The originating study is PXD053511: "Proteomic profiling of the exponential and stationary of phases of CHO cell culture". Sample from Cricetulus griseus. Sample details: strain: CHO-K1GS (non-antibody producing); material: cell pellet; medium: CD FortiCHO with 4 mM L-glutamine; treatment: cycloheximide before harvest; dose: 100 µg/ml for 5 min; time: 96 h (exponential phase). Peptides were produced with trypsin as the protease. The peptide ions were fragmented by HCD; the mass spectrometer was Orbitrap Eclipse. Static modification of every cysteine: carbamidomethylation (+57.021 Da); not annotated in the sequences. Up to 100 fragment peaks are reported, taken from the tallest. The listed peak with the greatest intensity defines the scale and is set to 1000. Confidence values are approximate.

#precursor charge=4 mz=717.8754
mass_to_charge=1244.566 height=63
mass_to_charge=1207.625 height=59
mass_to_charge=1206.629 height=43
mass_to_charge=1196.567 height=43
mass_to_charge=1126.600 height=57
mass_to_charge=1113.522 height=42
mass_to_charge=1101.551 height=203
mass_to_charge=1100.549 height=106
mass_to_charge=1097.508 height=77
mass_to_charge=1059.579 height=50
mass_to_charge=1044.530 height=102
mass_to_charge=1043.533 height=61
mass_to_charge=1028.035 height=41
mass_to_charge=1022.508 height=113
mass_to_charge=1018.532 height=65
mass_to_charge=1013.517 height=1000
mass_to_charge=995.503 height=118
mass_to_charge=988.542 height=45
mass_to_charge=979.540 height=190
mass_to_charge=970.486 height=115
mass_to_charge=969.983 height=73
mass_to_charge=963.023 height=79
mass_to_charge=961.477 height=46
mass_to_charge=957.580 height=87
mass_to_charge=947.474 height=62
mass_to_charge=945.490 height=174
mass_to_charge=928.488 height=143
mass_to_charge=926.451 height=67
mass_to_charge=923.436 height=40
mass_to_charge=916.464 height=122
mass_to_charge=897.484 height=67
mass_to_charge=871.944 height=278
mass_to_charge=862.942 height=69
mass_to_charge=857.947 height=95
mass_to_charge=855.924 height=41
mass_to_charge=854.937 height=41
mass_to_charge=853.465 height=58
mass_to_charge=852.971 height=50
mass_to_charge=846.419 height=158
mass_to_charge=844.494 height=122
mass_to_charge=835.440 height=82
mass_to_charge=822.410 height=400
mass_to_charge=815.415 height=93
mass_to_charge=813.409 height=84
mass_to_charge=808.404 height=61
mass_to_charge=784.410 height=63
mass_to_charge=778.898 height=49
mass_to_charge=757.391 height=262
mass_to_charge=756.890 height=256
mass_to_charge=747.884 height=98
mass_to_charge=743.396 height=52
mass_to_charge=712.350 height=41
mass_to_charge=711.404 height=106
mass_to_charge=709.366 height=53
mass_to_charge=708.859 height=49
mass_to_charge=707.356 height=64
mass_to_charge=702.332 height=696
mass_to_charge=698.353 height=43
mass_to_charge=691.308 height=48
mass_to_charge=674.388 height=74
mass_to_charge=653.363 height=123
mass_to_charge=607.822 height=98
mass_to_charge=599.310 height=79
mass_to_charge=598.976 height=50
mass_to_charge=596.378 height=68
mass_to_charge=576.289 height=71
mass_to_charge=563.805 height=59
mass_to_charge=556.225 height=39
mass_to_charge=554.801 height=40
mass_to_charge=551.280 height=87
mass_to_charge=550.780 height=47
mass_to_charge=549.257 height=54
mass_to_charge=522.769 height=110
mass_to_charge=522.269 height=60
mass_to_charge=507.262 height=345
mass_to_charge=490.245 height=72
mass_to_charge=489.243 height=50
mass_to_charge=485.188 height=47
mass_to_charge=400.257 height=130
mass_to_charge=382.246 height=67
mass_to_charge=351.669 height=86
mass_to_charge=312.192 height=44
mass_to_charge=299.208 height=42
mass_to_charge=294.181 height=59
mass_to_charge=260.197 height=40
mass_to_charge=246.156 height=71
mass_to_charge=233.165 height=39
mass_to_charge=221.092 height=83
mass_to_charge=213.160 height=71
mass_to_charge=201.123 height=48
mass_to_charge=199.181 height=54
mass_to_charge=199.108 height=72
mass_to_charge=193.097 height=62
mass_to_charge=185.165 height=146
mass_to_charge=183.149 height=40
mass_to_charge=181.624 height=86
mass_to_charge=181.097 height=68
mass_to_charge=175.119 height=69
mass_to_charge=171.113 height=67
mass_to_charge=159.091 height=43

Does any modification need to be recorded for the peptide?
None.

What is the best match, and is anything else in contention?
KVATPVDWKEGDSVMVLPTIPEEEAK - 99%

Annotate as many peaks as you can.
y6 = 702.33 | y6 2+ = 351.67 | y7 = 815.42 | y8 = 916.46 | y9 = 1013.52 | y9 2+ = 507.26 | y10 = 1126.60 | y10 2+ = 563.81 | b3 = 299.21 | b4 = 400.26 | b6 = 596.38 | b7 = 711.40 | b8 = 897.48 | b13 2+ = 707.36 | b14 2+ = 756.89 | b15 2+ = 822.41 | b16 2+ = 871.94 | b17 2+ = 928.49 | y2-NH3 = 201.12 | y9-H2O = 995.50 | y10-H2O 2+ = 554.80 | b4-H2O = 382.25 | b13-H2O 2+ = 698.35 | b14-H2O 2+ = 747.88 | b15-H2O 2+ = 813.41 | b16-H2O 2+ = 862.94 | b19-H2O 2+ = 1018.53 | int(VA) = 171.11 | int(TP-H2O) = 181.10 | int(VL-CO) = 185.17 | int(TP) = 199.11 | int(VL) = 213.16 | int(LPT-H2O) = 294.18 | int(LPT) = 312.19 | int(PEEE) = 485.19 | int(PEEEA) = 556.23 | immonium W = 159.09 | b14 2+ isotope = 757.39

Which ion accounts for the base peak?
m/z 1013.517 = y9; the last 9 residues (PTIPEEEAK), charge 1+.

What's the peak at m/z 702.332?
Ion: y6. m/z: 702.332. Corresponds to the last 6 residues (PEEEAK), charge 1+.